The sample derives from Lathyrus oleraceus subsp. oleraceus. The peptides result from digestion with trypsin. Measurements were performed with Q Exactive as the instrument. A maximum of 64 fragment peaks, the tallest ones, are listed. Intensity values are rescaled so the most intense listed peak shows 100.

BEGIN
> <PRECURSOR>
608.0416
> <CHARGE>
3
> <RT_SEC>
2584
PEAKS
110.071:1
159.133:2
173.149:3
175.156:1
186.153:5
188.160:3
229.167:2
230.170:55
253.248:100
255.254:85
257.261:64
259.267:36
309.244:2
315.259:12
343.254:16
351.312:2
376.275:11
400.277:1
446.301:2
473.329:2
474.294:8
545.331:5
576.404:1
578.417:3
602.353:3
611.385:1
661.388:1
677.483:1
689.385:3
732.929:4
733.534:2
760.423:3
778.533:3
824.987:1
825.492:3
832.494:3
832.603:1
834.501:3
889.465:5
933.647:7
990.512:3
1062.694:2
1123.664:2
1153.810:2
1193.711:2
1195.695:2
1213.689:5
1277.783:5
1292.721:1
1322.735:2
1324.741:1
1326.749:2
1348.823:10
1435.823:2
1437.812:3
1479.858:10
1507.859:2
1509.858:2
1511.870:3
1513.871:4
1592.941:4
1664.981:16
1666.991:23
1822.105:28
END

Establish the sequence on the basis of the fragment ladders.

In neutral form, the 3+ precursor at m/z 608.0416 has a mass of 1821.103 Da.

The y series goes from the C-terminus, and its starting value is water plus a proton (19.018):
y1 376.275: +357.257 = K(+229.16)
y2 733.534: +357.259 = K(+229.16)
y3 832.603: +99.069 = V
y4 933.647: +101.044 = T
y5 1062.694: +129.047 = E
y(n) 1277.783: +215.089 = a gap that fits N + T, or Q + S (order open)
y(n) 1348.823: +71.040 = A
y(n) 1479.858: +131.035 = M
Gap from the last y ion to MH+: 342.25 = L/I with the terminal +229.16

The b series goes from the N-terminus, and its starting value is a proton (1.007):
b1 343.254: +342.247 = L/I with the terminal +229.16
b2 474.294: +131.040 = M
b3 545.331: +71.037 = A
b4 602.353: +57.022 = G
b5 689.385: +87.032 = S
b6 760.423: +71.038 = A
b7 889.465: +129.042 = E
b8 990.512: +101.047 = T
MH+ - H2O - last b ion: 813.59 = residues left unassigned

The peptide that matches is [TMT6plex]-LMAGSAETVK[TMT6plex]K[TMT6plex], with a calculated mass of 1821.100 Da. The mass differences alone cannot distinguish L from I.

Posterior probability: 0.99
Peak assignments:
ion	m/z
whole tag	230.170
prec+	1822.105
b1+	343.254
a1+	315.259
y1+	376.275
y10+	1479.858
y9+	1348.823
b2+	474.294
y4+	933.647
b7+	889.465
y8+	1277.783
b3+	545.331
b4+	602.353
b6+	760.423
b5+	689.385
b8+	990.512
y2+	733.534
y5+	1062.694
a2+	446.301
y3+	832.603
a5+	661.388